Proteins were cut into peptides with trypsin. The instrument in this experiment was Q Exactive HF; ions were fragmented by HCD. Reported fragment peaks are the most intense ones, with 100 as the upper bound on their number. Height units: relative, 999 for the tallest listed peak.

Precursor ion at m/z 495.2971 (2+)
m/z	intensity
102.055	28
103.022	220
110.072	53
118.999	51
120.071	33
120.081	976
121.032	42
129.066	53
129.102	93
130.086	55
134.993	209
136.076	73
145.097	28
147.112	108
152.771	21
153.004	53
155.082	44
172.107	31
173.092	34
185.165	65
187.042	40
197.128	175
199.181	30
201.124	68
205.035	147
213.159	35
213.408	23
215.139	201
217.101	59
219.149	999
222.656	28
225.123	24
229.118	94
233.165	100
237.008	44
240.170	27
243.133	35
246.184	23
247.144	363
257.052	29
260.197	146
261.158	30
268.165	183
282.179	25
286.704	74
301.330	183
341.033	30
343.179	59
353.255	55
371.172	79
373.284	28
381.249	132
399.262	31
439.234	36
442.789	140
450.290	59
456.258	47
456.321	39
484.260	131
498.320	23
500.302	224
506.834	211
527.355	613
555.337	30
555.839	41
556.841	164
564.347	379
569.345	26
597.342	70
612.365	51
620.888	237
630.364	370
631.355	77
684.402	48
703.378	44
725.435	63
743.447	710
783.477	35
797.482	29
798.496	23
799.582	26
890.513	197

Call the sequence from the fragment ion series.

The 2+ precursor at m/z 495.2971 corresponds to a neutral mass of 988.580 Da.

y series, C-terminal end first, starting from the mass of water plus a proton (19.018):
y1 147.112: +128.094 = K
y2 260.197: +113.085 = L/I
y3 373.284: +113.087 = L/I
y5 527.355: +154.071 = a mass that would fit G + P
y6 630.364: +103.009 = C
y7 743.447: +113.083 = L/I
y8 890.513: +147.066 = F
The whole peptide (MH+) lies 99.07 above the last y ion, matching V

Combined: VFLC<gap 154.071>LLK. These steps give only the mass of each gap. Each L may be isoleucine.

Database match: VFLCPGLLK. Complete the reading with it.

PG accounts for the 154.071 gap (calc. 154.074).
The whole peptide comes to 988.578 Da, against 988.580 measured.

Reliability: 0.99
Ion assignments:
m/z 219.149: a2
m/z 120.081: immonium F
m/z 743.447: y7
m/z 527.355: y5
m/z 630.364: y6
m/z 247.144: b2
m/z 890.513: y8
m/z 268.165: internal PGL
m/z 260.197: y2
m/z 381.249: internal PGLL
m/z 147.112: y1
m/z 233.165: internal FL-28
m/z 129.102: y1-18
m/z 371.172: internal LCPG
m/z 217.101: internal LC
m/z 130.086: y1-17
m/z 155.082: internal PG
m/z 261.158: internal FL
m/z 373.284: y3